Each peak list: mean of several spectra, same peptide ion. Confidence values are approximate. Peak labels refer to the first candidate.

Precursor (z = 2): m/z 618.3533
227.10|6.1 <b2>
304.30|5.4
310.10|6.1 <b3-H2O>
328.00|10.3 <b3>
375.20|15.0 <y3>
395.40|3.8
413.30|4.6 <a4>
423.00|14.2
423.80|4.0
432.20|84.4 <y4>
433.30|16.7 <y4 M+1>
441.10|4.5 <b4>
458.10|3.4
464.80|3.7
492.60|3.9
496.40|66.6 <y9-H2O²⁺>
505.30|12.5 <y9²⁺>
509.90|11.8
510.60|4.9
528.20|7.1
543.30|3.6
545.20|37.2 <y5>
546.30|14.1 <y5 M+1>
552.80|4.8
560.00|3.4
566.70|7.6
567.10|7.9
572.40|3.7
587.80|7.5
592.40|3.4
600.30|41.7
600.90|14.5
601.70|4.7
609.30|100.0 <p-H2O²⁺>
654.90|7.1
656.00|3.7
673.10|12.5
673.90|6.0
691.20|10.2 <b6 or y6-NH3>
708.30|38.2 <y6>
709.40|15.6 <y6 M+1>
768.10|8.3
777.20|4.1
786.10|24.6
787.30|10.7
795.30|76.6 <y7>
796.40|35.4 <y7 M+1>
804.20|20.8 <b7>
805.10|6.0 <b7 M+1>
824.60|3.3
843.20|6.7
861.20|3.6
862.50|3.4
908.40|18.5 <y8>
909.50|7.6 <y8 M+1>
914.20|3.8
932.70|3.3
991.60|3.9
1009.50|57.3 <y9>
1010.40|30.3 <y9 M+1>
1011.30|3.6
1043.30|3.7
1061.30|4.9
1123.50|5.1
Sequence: LLTLSYLGAER 99%
Modifications: none
Chemical formula: C56H94N14O17
Calculated monoisotopic mass: 1234.6921 Da
Cleavages seen: 7 of 10
Source protein: Enoyl-[acyl-carrier-protein] reductase [NADH] FabI (fabI, P0AEK4)
Residues: 141-151

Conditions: Sample: Escherichia coli. Spectra were acquired by CID fragmentation. Expect fragment mass errors of up to 0.5 m/z.